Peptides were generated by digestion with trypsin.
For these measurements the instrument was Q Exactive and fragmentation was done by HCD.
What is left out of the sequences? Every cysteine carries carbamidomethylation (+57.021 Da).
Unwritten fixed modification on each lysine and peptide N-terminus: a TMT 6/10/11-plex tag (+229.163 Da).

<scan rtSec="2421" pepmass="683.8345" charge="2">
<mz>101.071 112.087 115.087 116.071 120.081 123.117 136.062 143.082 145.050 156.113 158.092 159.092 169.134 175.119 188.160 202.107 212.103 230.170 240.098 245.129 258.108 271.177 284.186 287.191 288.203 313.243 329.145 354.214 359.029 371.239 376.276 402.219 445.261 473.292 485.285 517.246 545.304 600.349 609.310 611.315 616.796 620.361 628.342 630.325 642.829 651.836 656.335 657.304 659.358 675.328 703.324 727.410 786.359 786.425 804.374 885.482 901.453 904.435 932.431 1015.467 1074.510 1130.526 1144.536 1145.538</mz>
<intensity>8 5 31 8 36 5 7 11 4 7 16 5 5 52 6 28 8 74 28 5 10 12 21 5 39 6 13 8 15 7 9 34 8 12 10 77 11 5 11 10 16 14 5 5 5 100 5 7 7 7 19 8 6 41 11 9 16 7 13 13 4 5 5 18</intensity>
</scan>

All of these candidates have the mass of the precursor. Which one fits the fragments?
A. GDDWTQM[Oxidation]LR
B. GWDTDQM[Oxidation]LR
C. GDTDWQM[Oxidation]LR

Final answer: A, GDDWTQM[Oxidation]LR.

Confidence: 99%
What each peak is: Imm-Q 101.071 | Imm-R-NH3 112.087 | y1-NH3 158.092 | Imm-W 159.092 | y1 175.119 | cleaved tag 230.170 | y2-NH3 271.177 | b1 287.191 | y2 288.203 | y3-CH4SO 371.239 | b2 402.219 | b3 517.246 | y5-CH4SO 600.349 | precursor-CH4SO++ 651.836 | precursor-NH3++ 675.328 | b4 703.324 | b5-H2O 786.359 | y6-CH4SO 786.425 | b5 804.374 | y7-CH4SO 901.453 | a6 904.435 | b6 932.431 | b7-CH4SO 1015.467